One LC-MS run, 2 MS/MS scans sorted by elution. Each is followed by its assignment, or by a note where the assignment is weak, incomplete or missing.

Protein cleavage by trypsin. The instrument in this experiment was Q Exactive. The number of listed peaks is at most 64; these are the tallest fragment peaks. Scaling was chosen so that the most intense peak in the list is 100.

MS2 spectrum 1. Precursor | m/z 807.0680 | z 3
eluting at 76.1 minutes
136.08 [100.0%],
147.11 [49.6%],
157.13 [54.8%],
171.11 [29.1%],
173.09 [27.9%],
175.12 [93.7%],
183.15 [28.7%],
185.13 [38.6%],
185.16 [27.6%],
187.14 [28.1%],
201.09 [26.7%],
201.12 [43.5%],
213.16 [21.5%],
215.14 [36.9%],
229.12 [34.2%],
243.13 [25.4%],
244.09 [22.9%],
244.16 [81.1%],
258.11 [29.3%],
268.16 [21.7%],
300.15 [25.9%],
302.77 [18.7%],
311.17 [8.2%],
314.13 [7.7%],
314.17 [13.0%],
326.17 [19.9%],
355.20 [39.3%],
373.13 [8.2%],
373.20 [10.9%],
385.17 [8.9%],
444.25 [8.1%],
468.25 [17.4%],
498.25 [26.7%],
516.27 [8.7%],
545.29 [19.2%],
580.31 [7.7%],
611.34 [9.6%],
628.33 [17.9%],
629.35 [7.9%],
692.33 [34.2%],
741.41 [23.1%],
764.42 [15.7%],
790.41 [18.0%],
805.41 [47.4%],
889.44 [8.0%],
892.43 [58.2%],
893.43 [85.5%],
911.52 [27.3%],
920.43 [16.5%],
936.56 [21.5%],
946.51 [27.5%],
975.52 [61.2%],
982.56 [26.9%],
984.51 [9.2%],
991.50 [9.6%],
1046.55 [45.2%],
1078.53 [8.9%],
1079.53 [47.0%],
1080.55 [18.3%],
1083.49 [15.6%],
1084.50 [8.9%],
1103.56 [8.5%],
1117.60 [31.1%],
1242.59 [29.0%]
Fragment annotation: 147.11 -> y1, 244.16 -> y2, 373.20 -> y3, 444.25 -> y4, 545.29 -> y5, 692.33 -> y6, 805.41 -> y7, 975.52 -> y9, 1046.55 -> y10, 1117.60 -> y11, 185.13 -> b2, 516.27 -> b5, 629.35 -> b6, 355.20 -> y3-H2O, 628.33 -> y6-CH4SO, 741.41 -> y7-CH4SO, 911.52 -> y9-CH4SO, 982.56 -> y10-CH4SO, 268.16 -> b3-H2O, 498.25 -> b5-H2O, 611.34 -> b6-H2O, 157.13 -> a2, 373.13 -> internal EN(deam)Q
Putative peptide: ALTTELTAEN(deam)QEAAGLIM(ox)TAEPK, 65%; or ALTTELTAENQ(deam)EAAGLIM(ox)TAEPK, 20%

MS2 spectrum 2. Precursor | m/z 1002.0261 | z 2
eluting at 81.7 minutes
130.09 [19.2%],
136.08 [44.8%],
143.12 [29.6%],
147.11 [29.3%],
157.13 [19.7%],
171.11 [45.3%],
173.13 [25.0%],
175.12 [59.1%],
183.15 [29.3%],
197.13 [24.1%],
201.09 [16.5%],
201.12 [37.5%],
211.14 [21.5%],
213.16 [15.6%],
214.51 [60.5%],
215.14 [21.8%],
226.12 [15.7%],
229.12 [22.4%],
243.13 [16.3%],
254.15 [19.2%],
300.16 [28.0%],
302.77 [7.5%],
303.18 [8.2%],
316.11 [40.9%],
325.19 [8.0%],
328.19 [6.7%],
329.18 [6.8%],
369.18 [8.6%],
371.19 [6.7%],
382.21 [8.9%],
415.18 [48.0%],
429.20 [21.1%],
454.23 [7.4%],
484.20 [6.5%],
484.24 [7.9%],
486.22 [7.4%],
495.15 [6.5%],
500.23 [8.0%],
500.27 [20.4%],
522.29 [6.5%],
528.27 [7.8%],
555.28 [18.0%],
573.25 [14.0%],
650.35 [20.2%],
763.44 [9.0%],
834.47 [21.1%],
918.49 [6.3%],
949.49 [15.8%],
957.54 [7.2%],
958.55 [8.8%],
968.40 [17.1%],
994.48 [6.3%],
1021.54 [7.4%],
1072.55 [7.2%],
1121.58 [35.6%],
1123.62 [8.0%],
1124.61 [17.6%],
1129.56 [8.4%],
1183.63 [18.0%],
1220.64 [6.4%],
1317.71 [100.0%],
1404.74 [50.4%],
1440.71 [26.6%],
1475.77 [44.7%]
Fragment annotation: 147.11 -> y1, 522.29 -> y4, 650.35 -> y5, 763.44 -> y6, 834.47 -> y7, 949.49 -> y8, 1121.58 -> y10, 1220.64 -> y11, 1317.71 -> y12, 1404.74 -> y13, 1475.77 -> y14, 171.11 -> b2, 300.16 -> b3, 415.18 -> b4, 528.27 -> b5, 130.09 -> y1-NH3, 143.12 -> a2, 500.27 -> a5, 316.11 -> internal AED, 371.19 -> internal IQQ(deam), 429.20 -> internal AEDI, 484.24 -> internal PVTAN(deam), 555.28 -> internal PVTAN(deam)A
Putative peptide: VAEDIASPVTAN(deam)AIQQ(deam)FVK, 95%; or VAEDIASPVTAN(deam)AIQ(deam)QFVK, 5%
Matched intensity: 48%
Bond coverage: 14 of 18